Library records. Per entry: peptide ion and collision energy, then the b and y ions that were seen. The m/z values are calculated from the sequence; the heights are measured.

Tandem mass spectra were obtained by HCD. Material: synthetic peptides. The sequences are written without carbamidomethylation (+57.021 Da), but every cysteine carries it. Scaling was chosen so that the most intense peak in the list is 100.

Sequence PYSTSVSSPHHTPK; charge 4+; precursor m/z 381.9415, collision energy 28
147.113 [11] [y1]  244.166 [30] [y2]  261.123 [16] [b2]  310.169 [20] [y5++]  345.213 [11] [y3]  348.155 [25] [b3]  358.696 [99] [y6++]  393.204 [7] [y11+++]
402.212 [29] [y7++]  445.728 [100] [y8++]  449.203 [7] [b4]  482.272 [7] [y4]  495.262 [17] [y9++]  536.235 [19] [b5]  619.331 [7] [y5]  716.384 [22] [y6]

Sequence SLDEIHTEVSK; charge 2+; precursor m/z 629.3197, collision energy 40
147.113 [100] [y1]  201.123 [83] [b2]  234.145 [64] [y2]  316.150 [35] [b3]  333.213 [10] [y3]  350.685 [8] [y6++]  445.193 [12] [b4]  462.256 [12] [y4]
529.262 [25] [y9++]  558.277 [8] [b5]  563.304 [31] [y5]  700.362 [38] [y6]  796.384 [12] [b7]  1057.516 [13] [y9]

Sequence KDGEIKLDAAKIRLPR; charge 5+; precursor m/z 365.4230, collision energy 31
175.119 [13] [y1]  193.132 [1] [y3++]  244.129 [6] [b2]  261.517 [1] [y6+++]  271.182 [6] [y4++]  272.172 [11] [y2]  285.196 [6] [y7+++]  301.151 [4] [b3]
308.875 [28] [y8+++]  327.724 [63] [y5++]  336.190 [1] [b6++]  347.217 [5] [y9+++]  384.912 [10] [y10+++]  385.256 [15] [y3]  391.772 [100] [y6++]  427.290 [73] [y7++]
427.610 [33] [y11+++]  430.193 [8] [b4]  450.245 [5] [b8++]  462.809 [82] [y8++]  465.305 [8] [y12+++]  485.764 [1] [b9++]  508.319 [2] [y13+++]  520.322 [99] [y9++]
527.326 [8] [y14+++]  541.357 [2] [y4]  543.277 [6] [b5]  576.864 [68] [y10++]  640.912 [14] [y11++]  671.372 [2] [b6]  697.454 [2] [y12++]

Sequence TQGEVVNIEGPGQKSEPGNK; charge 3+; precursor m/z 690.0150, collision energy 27
147.113 [1] [y1]  230.114 [43] [b2]  261.156 [1] [y2]  287.135 [6] [b3]  318.177 [1] [y3]  415.230 [16] [y4]  416.178 [5] [b4]  515.246 [3] [b5]
521.270 [2] [y10++]  544.273 [1] [y5]  549.781 [7] [y11++]  614.302 [6] [y12++]  614.314 [6] [b6]  631.305 [3] [y6]  670.844 [4] [y13++]  719.370 [1] [b14++]
727.865 [18] [y14++]  728.357 [15] [b7]  759.400 [2] [y7]  777.400 [26] [y15++]  826.934 [19] [y16++]  841.441 [1] [b8]  887.458 [1] [y8]  891.455 [6] [y17++]
919.966 [100] [y18++]  970.484 [1] [b9]  983.995 [1] [y19++]  1041.532 [3] [y10]  1098.554 [6] [y11]  1227.596 [4] [y12]  1340.680 [1] [y13]  1437.733 [1] [b14]
1454.723 [1] [y14]

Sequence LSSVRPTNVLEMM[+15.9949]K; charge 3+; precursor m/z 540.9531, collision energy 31
147.113 [16] [y1]  201.123 [28] [b2]  294.148 [18] [y2]  334.161 [1] [y5++]  425.189 [19] [y3]  428.238 [4] [b8++]  477.772 [5] [b9++]  491.241 [1] [y8++]
543.325 [1] [b5]  554.231 [19] [y4]  617.818 [6] [y10++]  667.315 [23] [y5]  710.868 [76] [y12++]  754.384 [100] [y13++]  766.384 [3] [y6]  855.468 [21] [b8]
954.537 [16] [b9]  1078.527 [3] [y9]

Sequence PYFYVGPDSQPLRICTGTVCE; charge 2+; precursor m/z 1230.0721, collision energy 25
261.123 [64] [b2]  308.091 [49] [y2]  407.159 [12] [y3]  408.192 [100] [b3]  508.207 [2] [y4]  565.229 [6] [y5]  571.255 [98] [b4]  666.276 [12] [y6]
670.324 [73] [b5]  727.345 [29] [b6]  817.422 [1] [b14++]  824.398 [1] [b7]  826.307 [10] [y7]  866.903 [4] [y15++]  895.414 [7] [y16++]  897.438 [4] [b15++]
939.425 [16] [b8]  944.948 [5] [y17++]  947.961 [1] [b16++]  976.472 [2] [b17++]  1026.457 [10] [b9]  1026.480 [10] [y18++]  1026.996 [19] [b18++]  1076.530 [15] [b19++]
1095.492 [14] [y9]  1100.014 [4] [y19++]  1154.515 [14] [b10]  1156.546 [10] [b20++]  1208.576 [4] [y10]  1305.629 [47] [y11]  1364.652 [3] [b12]  1433.688 [5] [y12]
1520.720 [23] [y13]  1520.753 [23] [b13]  1633.837 [8] [b14]  1732.799 [25] [y15]  1789.821 [64] [y16]  1793.868 [3] [b15]  1888.889 [13] [y17]  1894.916 [3] [b16]
1951.937 [1] [b17]

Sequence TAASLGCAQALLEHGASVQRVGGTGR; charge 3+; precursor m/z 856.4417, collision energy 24
173.092 [42] [b2]  175.119 [5] [y1]  244.129 [31] [b3]  331.161 [31] [b4]  444.245 [18] [b5]  501.267 [6] [b6]  544.302 [3] [y11++]  572.813 [10] [y12++]
641.342 [17] [y13++]  705.863 [17] [y14++]  762.406 [18] [y15++]  818.948 [15] [y16++]  854.466 [29] [y17++]  918.495 [22] [y18++]  954.014 [35] [y19++]  1034.029 [28] [y20++]
1062.540 [100] [y21++]  1119.082 [18] [y22++]  1162.598 [21] [y23++]  1198.117 [10] [y24++]

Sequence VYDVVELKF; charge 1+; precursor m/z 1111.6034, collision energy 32
166.086 [1] [y1]  263.139 [10] [b2]  294.181 [20] [y2]  378.166 [100] [b3]  407.265 [11] [y3]  477.234 [58] [b4]  536.308 [11] [y4]  576.303 [20] [b5]
635.376 [10] [y5]  705.345 [26] [b6]  734.445 [3] [y6]  818.429 [6] [b7]

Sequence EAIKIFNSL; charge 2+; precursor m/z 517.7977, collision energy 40
132.102 [100] [y1]  201.087 [46] [b2]  219.134 [81] [y2]  314.171 [13] [b3]  333.177 [5] [y3]  442.266 [8] [b4]  480.245 [5] [y4]  593.329 [1] [y5]
702.419 [8] [b6]  721.424 [18] [y6]  816.461 [5] [b7]  834.508 [6] [y7]  903.493 [2] [b8]

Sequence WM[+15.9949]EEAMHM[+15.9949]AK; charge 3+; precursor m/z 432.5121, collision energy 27
147.113 [16] [y1]  218.150 [11] [y2]  251.626 [16] [y4++]  317.146 [5] [y5++]  334.122 [3] [b2]  352.665 [7] [y6++]  365.185 [24] [y3]  417.186 [10] [y7++]
481.707 [24] [y8++]  502.244 [49] [y4]  555.225 [100] [y9++]  575.212 [7] [b9++]  592.207 [3] [b4]  633.285 [15] [y5]  663.244 [3] [b5]  704.322 [15] [y6]
833.364 [12] [y7]  962.407 [3] [y8]

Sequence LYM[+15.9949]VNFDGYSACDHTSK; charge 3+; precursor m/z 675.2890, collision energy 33
147.113 [65] [y1]  234.145 [20] [y2]  277.155 [38] [b2]  335.193 [18] [y3]  374.158 [9] [y6++]  424.190 [42] [b3]  453.193 [28] [y8++]  472.251 [73] [y4]
563.235 [18] [y10++]  587.278 [100] [y5]  694.283 [10] [y12++]  747.309 [46] [y6]  751.304 [19] [y13++]  800.838 [14] [y14++]  905.378 [86] [y8]  1068.442 [16] [y9]
1125.463 [38] [y10]  1240.490 [26] [y11]  1501.601 [16] [y13]

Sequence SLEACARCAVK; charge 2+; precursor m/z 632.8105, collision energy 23
147.113 [62] [y1]  201.123 [35] [b2]  246.181 [10] [y2]  330.166 [13] [b3]  401.203 [14] [b4]  468.231 [33] [y8++]  510.223 [32] [b9++]  532.752 [56] [y9++]
559.758 [13] [b10++]  589.294 [14] [y10++]  864.418 [26] [y7]  935.455 [20] [y8]  1019.440 [32] [b9]  1118.508 [100] [b10]

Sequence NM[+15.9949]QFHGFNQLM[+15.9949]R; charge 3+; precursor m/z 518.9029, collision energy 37
175.119 [93] [y1]  218.123 [5] [y3++]  262.086 [55] [b2]  322.154 [100] [y2]  337.639 [5] [b5++]  366.150 [5] [b6++]  390.144 [8] [b3]  435.238 [96] [y3]
439.684 [6] [b7++]  509.748 [54] [y8++]  537.213 [9] [b4]  563.297 [53] [y4]  583.282 [25] [y9++]  647.311 [5] [y10++]  677.340 [52] [y5]  824.408 [21] [y6]
878.361 [4] [b7]  881.430 [69] [y7]  1018.489 [12] [y8]

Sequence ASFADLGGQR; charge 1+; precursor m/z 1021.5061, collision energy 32
175.119 [18] [y1]  306.145 [3] [b3]  417.220 [6] [y4]  492.209 [12] [b5]  530.305 [100] [y5]  605.293 [4] [b6]  645.331 [4] [y6]  662.314 [2] [b7]